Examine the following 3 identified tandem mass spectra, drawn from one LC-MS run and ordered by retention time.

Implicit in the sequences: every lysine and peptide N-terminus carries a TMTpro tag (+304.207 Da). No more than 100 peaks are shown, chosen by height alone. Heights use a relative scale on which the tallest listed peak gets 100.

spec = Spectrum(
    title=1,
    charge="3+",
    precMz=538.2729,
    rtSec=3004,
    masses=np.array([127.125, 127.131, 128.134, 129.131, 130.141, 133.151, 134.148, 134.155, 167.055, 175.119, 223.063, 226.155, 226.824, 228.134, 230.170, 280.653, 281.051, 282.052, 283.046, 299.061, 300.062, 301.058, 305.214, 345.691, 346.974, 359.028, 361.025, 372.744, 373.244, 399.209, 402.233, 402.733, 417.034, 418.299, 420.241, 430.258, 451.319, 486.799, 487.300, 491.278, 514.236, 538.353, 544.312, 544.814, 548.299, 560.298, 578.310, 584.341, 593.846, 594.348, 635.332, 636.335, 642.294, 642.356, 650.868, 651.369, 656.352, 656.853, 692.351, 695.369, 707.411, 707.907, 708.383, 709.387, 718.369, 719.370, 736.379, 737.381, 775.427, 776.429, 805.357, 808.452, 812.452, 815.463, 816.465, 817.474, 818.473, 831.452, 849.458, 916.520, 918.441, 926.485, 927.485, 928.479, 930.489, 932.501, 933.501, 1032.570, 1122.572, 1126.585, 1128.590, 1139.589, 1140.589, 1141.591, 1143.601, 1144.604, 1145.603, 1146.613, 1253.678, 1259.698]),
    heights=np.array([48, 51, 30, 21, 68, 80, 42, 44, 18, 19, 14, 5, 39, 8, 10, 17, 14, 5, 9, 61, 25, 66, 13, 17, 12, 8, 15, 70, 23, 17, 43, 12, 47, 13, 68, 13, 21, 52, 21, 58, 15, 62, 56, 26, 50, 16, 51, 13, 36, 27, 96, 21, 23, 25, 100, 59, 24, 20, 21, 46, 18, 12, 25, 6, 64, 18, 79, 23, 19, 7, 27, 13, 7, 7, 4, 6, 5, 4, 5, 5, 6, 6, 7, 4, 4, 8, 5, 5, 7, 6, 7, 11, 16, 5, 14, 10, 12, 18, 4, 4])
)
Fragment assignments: 175.119 is y1, 399.209 is y3, 514.236 is y4, 642.294 is y5, 805.357 is y6, 918.441 is y7, 420.241 is b1, 548.299 is b3, 695.369 is b4, 808.452 is b5, 305.214 is intact tag, 127.125 is reporter ion, 127.131 is reporter ion, 128.134 is reporter ion, 129.131 is reporter ion, 130.141 is reporter ion, 133.151 is reporter ion, 134.148 is reporter ion, 134.155 is reporter ion
Best match: DGAFLYQDSHR
How sure: secure, 98%
Could also be: n/a
Formula: C65[13C]7H106N18[15N]2O22
Explained intensity: 27%
Cleavages seen: 8 of 10
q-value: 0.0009
Source protein: Uncharacterized protein (Bd0086, Q6MRJ3)
Likely interfering peptide: DASGTINVDIDHKR, charge 4, m/z 538.05; its peaks: 491.278 is b2, 578.310 is b3, 635.332 is b4, 736.379 is b5, 849.458 is b6

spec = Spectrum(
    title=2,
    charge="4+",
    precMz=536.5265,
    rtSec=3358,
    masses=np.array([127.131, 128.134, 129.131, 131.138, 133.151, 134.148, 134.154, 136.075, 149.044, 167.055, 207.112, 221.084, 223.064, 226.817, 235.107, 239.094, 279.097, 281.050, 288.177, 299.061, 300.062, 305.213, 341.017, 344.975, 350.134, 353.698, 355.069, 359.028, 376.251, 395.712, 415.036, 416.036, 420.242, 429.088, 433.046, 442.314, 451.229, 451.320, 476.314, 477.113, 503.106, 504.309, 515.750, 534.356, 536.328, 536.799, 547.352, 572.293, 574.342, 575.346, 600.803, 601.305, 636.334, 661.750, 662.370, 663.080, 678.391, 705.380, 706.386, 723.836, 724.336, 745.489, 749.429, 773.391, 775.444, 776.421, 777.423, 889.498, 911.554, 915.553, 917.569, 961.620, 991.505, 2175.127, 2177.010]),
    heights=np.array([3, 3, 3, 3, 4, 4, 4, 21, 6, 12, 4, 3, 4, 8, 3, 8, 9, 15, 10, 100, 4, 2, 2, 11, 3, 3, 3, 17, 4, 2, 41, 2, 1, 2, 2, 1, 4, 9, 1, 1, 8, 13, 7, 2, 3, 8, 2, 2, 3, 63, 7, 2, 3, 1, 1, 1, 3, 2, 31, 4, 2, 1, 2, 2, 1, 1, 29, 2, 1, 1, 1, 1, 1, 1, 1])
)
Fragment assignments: 451.320 is y1, 636.334 is b3, 773.391 is b4, 451.229 is b5++, 515.750 is b6++, 572.293 is b7++, 600.803 is b8++, 723.836 is b10++, 534.356 is y2-CH4SO, 305.213 is intact tag, 127.131 is reporter ion, 128.134 is reporter ion, 129.131 is reporter ion, 131.138 is reporter ion, 133.151 is reporter ion, 134.148 is reporter ion, 134.154 is reporter ion, 601.305 is b8++ isotope, 724.336 is b10++ isotope
Best match: EMAHQELGMDVM(ox)K
How sure: probable, 85%
Could also be: n/a
Formula: C78[13C]14H153N19[15N]4O28S3
Explained intensity: 12%
Cleavages seen: 8 of 12
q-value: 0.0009
Source protein: Translation initiation factor IF-3 (infC, Q6MMK9)

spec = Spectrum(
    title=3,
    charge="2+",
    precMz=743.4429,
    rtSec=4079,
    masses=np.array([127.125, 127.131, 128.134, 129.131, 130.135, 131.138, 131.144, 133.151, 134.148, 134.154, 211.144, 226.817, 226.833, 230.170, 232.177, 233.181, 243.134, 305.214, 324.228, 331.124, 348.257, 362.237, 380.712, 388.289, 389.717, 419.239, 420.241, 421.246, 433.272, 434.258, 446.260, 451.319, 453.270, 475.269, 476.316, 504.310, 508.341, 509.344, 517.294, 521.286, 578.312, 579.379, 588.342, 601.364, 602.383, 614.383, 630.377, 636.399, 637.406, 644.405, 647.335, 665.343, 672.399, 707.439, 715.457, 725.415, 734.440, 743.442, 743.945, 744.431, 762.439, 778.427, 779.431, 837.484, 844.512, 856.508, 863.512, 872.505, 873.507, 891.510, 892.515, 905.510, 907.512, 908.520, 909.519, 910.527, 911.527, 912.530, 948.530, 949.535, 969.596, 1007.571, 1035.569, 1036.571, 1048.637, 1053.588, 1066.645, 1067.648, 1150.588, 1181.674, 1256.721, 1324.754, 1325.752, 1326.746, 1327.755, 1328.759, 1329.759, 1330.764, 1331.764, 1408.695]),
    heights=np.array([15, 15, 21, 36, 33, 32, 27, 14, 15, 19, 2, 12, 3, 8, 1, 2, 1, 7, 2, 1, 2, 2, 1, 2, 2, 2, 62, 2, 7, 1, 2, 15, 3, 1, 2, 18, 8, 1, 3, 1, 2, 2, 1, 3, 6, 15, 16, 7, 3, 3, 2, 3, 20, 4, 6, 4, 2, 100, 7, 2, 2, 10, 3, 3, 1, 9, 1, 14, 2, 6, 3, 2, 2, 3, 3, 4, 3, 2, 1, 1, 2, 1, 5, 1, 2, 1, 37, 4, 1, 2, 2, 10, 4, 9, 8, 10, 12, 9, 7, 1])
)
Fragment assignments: 451.319 is y1, 614.383 is y2, 856.508 is y4, 969.596 is y5, 1066.645 is y6, 420.241 is b1, 517.294 is b2, 630.377 is b3, 872.505 is b5, 1035.569 is b6, 725.415 is y3-H2O, 1048.637 is y6-H2O, 602.383 is a3, 844.512 is a5, 1007.571 is a6, 734.440 is precursor-H2O++, 743.442 is precursor++, 211.144 is int(PL), 243.134 is int(IE), 324.228 is int(PLI), 453.270 is int(PLIE), 305.214 is intact tag, 127.125 is reporter ion, 127.131 is reporter ion, 128.134 is reporter ion, 129.131 is reporter ion, 130.135 is reporter ion, 131.138 is reporter ion, 131.144 is reporter ion, 133.151 is reporter ion, 134.148 is reporter ion, 134.154 is reporter ion, 421.246 is b1 isotope, 743.945 is precursor++ isotope, 873.507 is b5 isotope, 1036.571 is b6 isotope, 1067.648 is y6 isotope
Best match: DPLIEYK
How sure: probable, 90%
Could also be: n/a
Formula: C57[13C]14H114N10[15N]4O19
Explained intensity: 68%
Cleavages seen: 5 of 6
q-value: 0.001
Source protein: Protein translocase subunit SecA (secA, Q6MR29)
Likely interfering peptide: EGSSLLGSDAGELAGAGK, charge 3, m/z 743.07; its peaks: 508.341 is y2, 578.312 is b3, 579.379 is y3, 636.399 is y4, 665.343 is b4, 707.439 is y5, 778.427 is b5, 891.510 is b6, 948.530 is b7, 1150.588 is b9

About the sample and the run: Source organism: Bdellovibrio bacteriovorus HD100. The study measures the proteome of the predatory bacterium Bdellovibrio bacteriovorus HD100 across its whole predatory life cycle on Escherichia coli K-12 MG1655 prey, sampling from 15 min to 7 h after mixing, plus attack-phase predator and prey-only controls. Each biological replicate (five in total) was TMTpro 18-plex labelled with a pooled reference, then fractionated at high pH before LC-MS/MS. Sample details: strain: HD100 and K-12 MG1655; material: cell pellet; genotype: wild type; medium: Ca/HEPES buffer. The proteins underwent trypsin digestion. MS/MS acquired on Orbitrap Fusion Lumos.